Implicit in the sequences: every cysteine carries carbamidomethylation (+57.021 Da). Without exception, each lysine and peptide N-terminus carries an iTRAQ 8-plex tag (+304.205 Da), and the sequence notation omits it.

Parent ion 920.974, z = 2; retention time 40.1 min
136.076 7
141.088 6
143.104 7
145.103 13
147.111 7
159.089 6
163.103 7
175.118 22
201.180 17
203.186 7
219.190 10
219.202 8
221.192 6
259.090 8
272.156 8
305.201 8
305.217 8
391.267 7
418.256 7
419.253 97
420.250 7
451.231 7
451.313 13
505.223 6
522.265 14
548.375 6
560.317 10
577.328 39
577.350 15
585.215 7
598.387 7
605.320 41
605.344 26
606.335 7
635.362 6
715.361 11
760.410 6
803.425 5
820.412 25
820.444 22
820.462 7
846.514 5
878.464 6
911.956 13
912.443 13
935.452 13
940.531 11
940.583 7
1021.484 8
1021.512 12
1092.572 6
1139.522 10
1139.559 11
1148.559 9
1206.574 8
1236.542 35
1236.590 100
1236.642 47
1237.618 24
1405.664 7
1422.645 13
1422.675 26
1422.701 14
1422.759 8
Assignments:
175.118: y(1)+ +R
451.231: y(3)+ +FE
522.265: y(4)+ +A
635.362: y(5)+ +L
820.444: y(7)+ +NA
935.452: y(8)+ +D
1139.559: y(10)+ +GF
1236.590: y(11)+ +P
1422.675: y(12)+ +W
419.253: b(1)+ +N
605.344: b(2)+ +W
1021.512: b(6)+
1206.574: b(8)+ +NA
1405.664: y(12)-NH3+
391.267: a(1)+
577.350: a(2)+
911.956: precursor-H2O++
912.443: precursor-NH3++
Putative peptide: NWPGFDNALAFER (0.99)
Molecular formula: C78[13C]7H121N22[15N]O23
Calculated mass: 1839.9211 Da
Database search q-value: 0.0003
Protein: XS domain-containing protein (Ahy_A03g011363, A0A445DQL1)
Protein positions: 179-191
Organism: Arachis hypogaea
Residues the ladder does not order: G4-F5, N7-A8, F11-E12

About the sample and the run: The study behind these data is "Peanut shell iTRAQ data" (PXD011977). Sample species: Arachis hypogaea. Experimental condition: run type: fraction series; material: shell; extract: high-pH reversed-phase peptide fraction; itraq channels: mixed treatment conditions. Digestion of the proteins employed trypsin. Measured on TripleTOF 5600.